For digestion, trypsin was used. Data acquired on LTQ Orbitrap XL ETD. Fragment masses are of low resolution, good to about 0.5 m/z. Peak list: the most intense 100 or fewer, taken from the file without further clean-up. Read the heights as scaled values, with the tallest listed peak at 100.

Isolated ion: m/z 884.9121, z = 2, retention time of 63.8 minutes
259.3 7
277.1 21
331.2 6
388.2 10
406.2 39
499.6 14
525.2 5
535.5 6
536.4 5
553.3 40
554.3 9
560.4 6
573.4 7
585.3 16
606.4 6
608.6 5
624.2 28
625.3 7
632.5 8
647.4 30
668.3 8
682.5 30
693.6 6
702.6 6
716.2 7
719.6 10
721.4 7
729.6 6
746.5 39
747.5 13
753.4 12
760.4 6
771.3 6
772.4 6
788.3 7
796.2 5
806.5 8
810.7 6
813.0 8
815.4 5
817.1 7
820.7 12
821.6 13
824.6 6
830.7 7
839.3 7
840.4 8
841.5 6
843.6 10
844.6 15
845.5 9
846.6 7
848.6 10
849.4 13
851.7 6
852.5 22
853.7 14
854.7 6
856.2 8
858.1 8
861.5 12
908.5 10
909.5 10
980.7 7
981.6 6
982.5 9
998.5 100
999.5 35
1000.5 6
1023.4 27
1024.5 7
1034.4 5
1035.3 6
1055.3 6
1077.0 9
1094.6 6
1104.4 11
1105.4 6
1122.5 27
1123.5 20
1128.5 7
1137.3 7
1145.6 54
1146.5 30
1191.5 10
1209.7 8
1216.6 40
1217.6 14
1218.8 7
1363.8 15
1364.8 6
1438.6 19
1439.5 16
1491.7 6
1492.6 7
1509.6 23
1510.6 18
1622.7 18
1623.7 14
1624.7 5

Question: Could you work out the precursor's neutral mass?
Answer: Result 1767.810 Da; calc: (m/z − 1.00728) × 2.

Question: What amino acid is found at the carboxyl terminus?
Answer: Lysine, K.

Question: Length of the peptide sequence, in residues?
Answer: 15 amino acid residues.

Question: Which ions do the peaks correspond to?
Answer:
b(2)-H2O 259.3
b(2) 277.1
y(3) 331.2
b(3)-H2O 388.2
b(3) 406.2
a(4) 525.2
b(4) 553.3
b(4) isotope 554.3
y(5) 560.4
y(10)^2+ 573.4
b(5)-H2O 606.4
b(5) 624.2
b(5) isotope 625.3
y(6) 647.4
y(12)^2+ 682.5
y(7) 746.5
y(7) isotope 747.5
b(6)-H2O 753.4
b(6) 771.3
y(14)^2+ 820.7
y(8) 861.5
b(7) 908.5
y(9) 998.5
y(9) isotope 999.5
b(8) 1023.4
b(8) isotope 1024.5
a(9) 1094.6
b(9)-H2O 1104.4
b(9)-H2O isotope 1105.4
b(9) 1122.5
b(9) isotope 1123.5
y(10)-NH3 1128.5
y(10) 1145.6
y(10) isotope 1146.5
b(10)-H2O 1191.5
y(11) 1216.6
y(11) isotope 1217.6
b(12) 1438.6
b(12) isotope 1439.5
b(13)-H2O 1491.7
b(13)-NH3 1492.6
b(13) 1509.6
b(13) isotope 1510.6
b(14) 1622.7
b(14) isotope 1623.7

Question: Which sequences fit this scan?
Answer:
* (ac)-SFEFAFHDVSNDAIK | 99%

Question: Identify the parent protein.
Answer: Uncharacterized protein (C3747_187g137c, A0A2V2V354), residues 2 to 16.

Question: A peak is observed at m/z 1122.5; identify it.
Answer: The peak at m/z 1122.5 belongs to b(9), i.e. the first 9 residues (SFEFAFHDV), charge 1+.